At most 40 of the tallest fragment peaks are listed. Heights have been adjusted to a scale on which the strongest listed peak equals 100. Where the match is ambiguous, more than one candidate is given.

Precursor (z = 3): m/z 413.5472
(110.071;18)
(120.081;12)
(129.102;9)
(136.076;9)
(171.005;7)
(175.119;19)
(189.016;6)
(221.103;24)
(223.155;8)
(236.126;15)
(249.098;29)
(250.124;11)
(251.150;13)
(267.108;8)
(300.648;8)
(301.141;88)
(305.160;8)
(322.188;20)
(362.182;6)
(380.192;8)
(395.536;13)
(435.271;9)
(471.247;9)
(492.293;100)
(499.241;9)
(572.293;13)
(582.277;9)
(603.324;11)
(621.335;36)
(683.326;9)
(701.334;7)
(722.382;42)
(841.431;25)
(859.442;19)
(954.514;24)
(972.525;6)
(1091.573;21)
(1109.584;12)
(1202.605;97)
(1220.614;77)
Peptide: EHIHTEGLFR, 99%
Error: -0.5 ppm
Intensity explained: 55%
Bonds covered: 9 of 9
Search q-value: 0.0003
Protein match: Rho GTPase-activating protein 11A (Arhgap11a, Q80Y19)
Neutral mass: 1237.620 Da
Stretches of unproven order: none
Interpreted peaks: [(110.071, "immonium H"), (120.081, "immonium F"), (175.119, "y1"), (223.155, "internal-HI-CO"), (249.098, "b2-H2O"), (250.124, "b4-H2O++"), (251.150, "internal-HI"), (267.108, "b2"), (300.648, "b5-H2O++"), (305.160, "y2-NH3"), (322.188, "y2"), (362.182, "b3-H2O"), (380.192, "b3"), (435.271, "y3"), (492.293, "y4"), (499.241, "b4-H2O"), (603.324, "y5-H2O"), (621.335, "y5"), (722.382, "y6"), (841.431, "y7-H2O"), (859.442, "y7"), (954.514, "y8-H2O"), (972.525, "y8"), (1091.573, "y9-H2O"), (1109.584, "y9")]

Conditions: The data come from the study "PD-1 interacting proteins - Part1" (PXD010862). Sample organism: Mus musculus. Protease used: trypsin. Tandem mass spectra were obtained on Orbitrap Fusion Lumos. Processing: isotope clusters collapsed and converted to charge 1; other peaks left as measured.